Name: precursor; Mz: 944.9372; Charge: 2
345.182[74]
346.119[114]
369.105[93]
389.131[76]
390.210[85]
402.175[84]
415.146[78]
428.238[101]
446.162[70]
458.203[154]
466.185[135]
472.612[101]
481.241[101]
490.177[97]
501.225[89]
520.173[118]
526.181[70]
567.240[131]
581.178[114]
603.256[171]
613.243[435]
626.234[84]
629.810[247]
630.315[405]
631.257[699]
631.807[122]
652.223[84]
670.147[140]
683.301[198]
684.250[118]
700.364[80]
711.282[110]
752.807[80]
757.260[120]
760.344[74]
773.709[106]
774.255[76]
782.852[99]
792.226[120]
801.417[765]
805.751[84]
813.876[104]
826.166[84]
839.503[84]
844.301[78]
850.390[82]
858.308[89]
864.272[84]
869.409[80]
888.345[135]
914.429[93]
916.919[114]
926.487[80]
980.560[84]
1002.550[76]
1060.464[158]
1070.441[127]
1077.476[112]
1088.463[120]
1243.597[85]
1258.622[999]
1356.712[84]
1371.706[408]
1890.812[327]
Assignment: GDDTELPC(cam)SLPQSVSQR, probability 90%
Modified residues: carbamidomethylation on C8
Molecular formula: C76H125N23O31S
Fragment matches:
m/z 389.131: b4
m/z 390.210: y3
m/z 613.243: b6-H2O
m/z 629.810: y11^2
m/z 631.257: b6
m/z 801.417: y7
m/z 888.345: b8
m/z 1060.464: a10
m/z 1070.441: b10-H2O
m/z 1088.463: b10
m/z 1258.622: y11
m/z 1371.706: y12

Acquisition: Enzymatic digestion was performed using trypsin. The instrument used was timsTOF Pro.